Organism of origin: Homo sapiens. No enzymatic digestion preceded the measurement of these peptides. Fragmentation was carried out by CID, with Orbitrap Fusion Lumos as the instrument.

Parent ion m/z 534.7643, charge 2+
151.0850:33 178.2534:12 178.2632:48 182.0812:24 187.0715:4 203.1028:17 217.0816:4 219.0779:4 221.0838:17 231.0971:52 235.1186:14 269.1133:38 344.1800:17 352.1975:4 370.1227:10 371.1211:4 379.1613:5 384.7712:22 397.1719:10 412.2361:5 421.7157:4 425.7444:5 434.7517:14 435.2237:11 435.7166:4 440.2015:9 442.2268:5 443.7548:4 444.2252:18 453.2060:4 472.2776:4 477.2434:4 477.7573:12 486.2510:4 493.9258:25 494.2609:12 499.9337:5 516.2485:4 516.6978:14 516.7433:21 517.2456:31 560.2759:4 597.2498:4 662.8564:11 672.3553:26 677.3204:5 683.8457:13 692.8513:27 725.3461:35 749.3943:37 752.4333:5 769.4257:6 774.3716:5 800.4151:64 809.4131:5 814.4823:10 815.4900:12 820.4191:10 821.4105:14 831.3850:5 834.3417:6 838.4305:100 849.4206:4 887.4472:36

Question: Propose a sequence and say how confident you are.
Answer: TEIKEAQSY (prob. 99%)

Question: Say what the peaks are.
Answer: 182.0812 (y1+), 269.1133 (y2+), 397.1719 (y3+), 597.2498 (y5+), 725.3461 (y6+), 838.4305 (y7+), 231.0971 (b2+), 344.1800 (b3+), 472.2776 (b4+), 672.3553 (b6+), 800.4151 (b7+), 887.4472 (b8+), 444.2252 (b8++), 379.1613 (y3-H2O+), 820.4191 (y7-H2O+), 821.4105 (y7-NH3+), 435.2237 (b8-H2O++), 435.7166 (b8-NH3++), 203.1028 (a2+)

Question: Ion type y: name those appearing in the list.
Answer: y1, y2, y3, y5, y6 and y7.

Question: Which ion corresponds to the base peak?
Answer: m/z 838.4305 is due to y7+, that is, the last 7 residues (IKEAQSY), charge 1+.